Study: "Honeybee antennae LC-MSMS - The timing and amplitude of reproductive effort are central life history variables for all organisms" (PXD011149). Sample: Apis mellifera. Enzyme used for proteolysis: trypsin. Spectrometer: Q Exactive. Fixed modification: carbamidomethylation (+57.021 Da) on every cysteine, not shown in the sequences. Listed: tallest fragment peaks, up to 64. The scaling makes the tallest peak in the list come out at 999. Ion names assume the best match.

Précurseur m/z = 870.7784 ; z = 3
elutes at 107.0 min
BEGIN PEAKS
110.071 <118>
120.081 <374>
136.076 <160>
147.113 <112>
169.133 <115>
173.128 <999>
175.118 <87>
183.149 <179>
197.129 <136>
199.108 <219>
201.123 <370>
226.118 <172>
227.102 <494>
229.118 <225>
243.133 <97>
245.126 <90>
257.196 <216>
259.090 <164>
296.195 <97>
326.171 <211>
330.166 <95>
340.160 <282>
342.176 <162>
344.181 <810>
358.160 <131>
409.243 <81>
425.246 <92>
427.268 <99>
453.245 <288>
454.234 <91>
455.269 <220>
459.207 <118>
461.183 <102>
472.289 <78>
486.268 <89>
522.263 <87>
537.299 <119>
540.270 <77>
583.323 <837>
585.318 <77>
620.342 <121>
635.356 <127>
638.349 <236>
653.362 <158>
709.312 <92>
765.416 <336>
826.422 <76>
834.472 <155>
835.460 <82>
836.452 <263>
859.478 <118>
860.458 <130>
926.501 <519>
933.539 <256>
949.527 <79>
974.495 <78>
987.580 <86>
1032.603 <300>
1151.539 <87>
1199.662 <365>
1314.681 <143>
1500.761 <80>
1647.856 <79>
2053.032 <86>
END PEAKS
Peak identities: 147.113 (y1), 859.478 (y8), 987.580 (y9), 1199.662 (y11), 1314.681 (y12), 1647.856 (y15), 2053.032 (y18), 201.123 (b2), 330.166 (b3), 459.207 (b4), 585.318 (y5-NH3), 540.270 (b5-H2O), 173.128 (a2), 358.160 (internal VEE), 120.081 (Imm-F), 136.076 (Imm-Y)
Putative peptide: TVEEVLEYFSVDPDKGLSIDQVK, probability 0.99
Modifications: none | Elemental formula: C117H184N26O41 | Calculated mass: 2609.3112 Da | Backbone bonds with an ion: 10 of 22 | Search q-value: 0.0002 | Source protein: Calcium-transporting ATPase (410371, A0A7M7GXB9) | Residues: 8-30 | Taxon: Apis mellifera | Precursor neutral mass: 2609.313 Da